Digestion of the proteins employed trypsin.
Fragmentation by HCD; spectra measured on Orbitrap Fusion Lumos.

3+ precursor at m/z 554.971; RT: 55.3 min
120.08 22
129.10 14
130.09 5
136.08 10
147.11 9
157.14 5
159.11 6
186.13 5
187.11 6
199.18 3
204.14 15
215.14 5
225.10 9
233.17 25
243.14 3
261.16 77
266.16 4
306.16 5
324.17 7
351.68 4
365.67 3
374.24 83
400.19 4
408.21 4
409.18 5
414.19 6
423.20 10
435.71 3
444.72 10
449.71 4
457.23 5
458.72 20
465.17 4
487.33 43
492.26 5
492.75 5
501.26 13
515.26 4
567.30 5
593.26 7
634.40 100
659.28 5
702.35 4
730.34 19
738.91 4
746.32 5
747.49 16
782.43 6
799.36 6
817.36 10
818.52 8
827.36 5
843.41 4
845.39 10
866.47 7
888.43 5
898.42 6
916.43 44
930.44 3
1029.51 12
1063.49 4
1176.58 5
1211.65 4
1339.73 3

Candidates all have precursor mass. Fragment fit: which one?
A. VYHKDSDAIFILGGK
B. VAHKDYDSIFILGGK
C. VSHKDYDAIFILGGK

Option C. Count the b and y ions that match: 17 for A, 12 for B and 21 for C.

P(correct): 0.99
Interpreted peaks:
147.11: y1
204.14: y2
261.16: y3
374.24: y4
487.33: y5
634.40: y6
747.49: y7
818.52: y8
1211.65: y11
1339.73: y12
738.91: y13 2+
187.11: b2
324.17: b3
567.30: b5
845.39: b7
423.20: b7 2+
916.43: b8
458.72: b8 2+
1029.51: b9
515.26: b9 2+
1176.58: b10
129.10: y1-H2O
130.09: y1-NH3
186.13: y2-H2O
306.16: b3-H2O
414.19: b7-H2O 2+
898.42: b8-H2O
449.71: b8-H2O 2+
159.11: a2
888.43: a8
225.10: int SH
266.16: int HK
465.17: int DYDA
120.08: Imm-F
136.08: Imm-Y